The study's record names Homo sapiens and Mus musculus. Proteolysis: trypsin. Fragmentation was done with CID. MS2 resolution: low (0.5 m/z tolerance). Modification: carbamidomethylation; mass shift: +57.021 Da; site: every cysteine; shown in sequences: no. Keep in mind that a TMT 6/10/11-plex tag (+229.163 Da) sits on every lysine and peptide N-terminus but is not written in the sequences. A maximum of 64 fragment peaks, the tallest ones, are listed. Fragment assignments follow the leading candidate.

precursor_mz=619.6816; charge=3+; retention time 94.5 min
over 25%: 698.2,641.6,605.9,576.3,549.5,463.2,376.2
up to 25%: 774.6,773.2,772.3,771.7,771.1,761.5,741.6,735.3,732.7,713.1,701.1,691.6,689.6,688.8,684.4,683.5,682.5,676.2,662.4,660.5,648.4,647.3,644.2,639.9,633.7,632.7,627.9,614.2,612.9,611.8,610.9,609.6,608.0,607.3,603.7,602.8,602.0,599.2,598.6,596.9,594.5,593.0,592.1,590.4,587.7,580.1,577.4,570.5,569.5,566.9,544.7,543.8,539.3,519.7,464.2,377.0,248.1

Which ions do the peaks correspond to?
y1 376.2; y2 463.2; y3 576.3; y4 647.3; y9^2+ 608.0; b7^2+ 549.5; b8^2+ 605.9; b9^2+ 641.6; b10^2+ 698.2; b11^2+ 741.6; y1 M+1 377.0; y2 M+1 464.2; y3 M+1 577.4; y4 M+1 648.4

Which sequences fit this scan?
  HEFQPNDLAISK 0.99

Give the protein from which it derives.
Rap guanine nucleotide exchange factor 5 (Rapgef5, Q8C0Q9, Mus musculus), residues 528 to 539.

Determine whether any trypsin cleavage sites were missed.
None were missed.